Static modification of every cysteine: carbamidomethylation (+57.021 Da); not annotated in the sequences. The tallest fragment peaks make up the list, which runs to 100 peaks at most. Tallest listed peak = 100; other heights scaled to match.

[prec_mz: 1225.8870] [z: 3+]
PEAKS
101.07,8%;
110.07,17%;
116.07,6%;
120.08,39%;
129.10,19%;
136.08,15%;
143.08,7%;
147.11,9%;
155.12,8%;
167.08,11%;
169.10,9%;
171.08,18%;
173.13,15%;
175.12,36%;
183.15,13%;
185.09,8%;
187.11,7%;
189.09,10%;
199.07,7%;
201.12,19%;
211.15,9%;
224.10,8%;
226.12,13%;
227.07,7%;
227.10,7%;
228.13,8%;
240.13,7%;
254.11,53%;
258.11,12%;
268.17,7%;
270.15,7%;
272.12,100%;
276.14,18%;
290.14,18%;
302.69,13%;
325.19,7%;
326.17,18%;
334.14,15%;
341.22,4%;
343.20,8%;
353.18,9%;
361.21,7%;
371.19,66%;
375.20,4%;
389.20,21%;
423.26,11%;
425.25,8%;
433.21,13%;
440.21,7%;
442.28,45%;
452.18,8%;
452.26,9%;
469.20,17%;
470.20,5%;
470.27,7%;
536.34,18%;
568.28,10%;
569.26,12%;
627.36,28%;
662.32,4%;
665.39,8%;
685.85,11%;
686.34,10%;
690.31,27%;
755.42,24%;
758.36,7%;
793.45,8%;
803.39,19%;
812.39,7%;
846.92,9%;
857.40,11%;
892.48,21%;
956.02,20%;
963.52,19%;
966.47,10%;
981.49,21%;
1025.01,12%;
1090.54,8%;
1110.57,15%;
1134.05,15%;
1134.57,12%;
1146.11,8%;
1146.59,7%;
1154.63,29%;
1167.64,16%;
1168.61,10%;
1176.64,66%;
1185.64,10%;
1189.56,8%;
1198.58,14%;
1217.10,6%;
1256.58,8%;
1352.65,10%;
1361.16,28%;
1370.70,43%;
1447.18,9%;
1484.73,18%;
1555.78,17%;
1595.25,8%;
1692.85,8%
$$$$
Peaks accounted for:
y1 +R 175.12
y4 +PGL 442.28
y6 +GQ 627.36
y7 +Q 755.42
y8 +H 892.48
y9 +A 963.52
y10 +F 1110.57
y12 +PY 1370.70
y12^2+ 685.85
y13 +N 1484.73
y14 +A 1555.78
y15 +H 1692.85
y15^2+ 846.92
y18^2+ +PTA 981.49
y19^2+ +S 1025.01
y20^2+ +M 1090.54
y21^2+ +S 1134.05
y22^2+ +E 1198.58
y25^2+ +PLD 1361.16
b2 +ST 189.09
b3 +T 290.14
b4 +V 389.20
y4-17 425.25
y22-18^2+ 1189.56
y25-17^2+ 1352.65
y30-98^2+ 1595.25
b2-18 171.08
b3-18 272.12
b4-18 371.19
b5-18 470.27
b7-98 686.34
b9-98 857.40
a4 361.21
internal-SP-18 167.08
internal-TV-28 173.13
internal-PL-28 183.15
internal-SP 185.09
internal-TV 201.12
internal-PL 211.15
internal-QP 226.12
internal-PGL 268.17
internal-PTA 270.15
internal-NPL 325.19
internal-PLD 326.17
internal-NPLD 440.21
imm. Q 101.07
imm. H 110.07
imm. F 120.08
imm. Y 136.08
What it could be: {"STTVVS(ph)EGNPLDESMSPTAHANPYFAHQGQPGLR": "secure"}
Chemical formula: C154H236N45O56PS
Error: -1.9 ppm
Explained intensity: 59%
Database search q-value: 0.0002
Protein: Serine/threonine-protein kinase nrc-2 (nrc-2, O42626)
Position in protein: 69-102
Neutral mass: 3674.639 Da
Order taken from the database: S1-T2, V5-N9, P10-D12, P17-A19, P23-Y24, G29-Q30, P31-L33

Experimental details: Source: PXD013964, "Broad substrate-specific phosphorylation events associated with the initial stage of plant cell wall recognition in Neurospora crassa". Organism(s): Neurospora crassa. The sample: strain: FGSC 2489; genotype: wild type; medium: Vogel's salts, pre-grown on 2% sucrose; treatment: glucomannodextrins; dose: 2 mM; time: 2 minute; extract: IMAC phosphopeptide enrichment. Protein cleavage by trypsin. Instrument of acquisition: Q Exactive.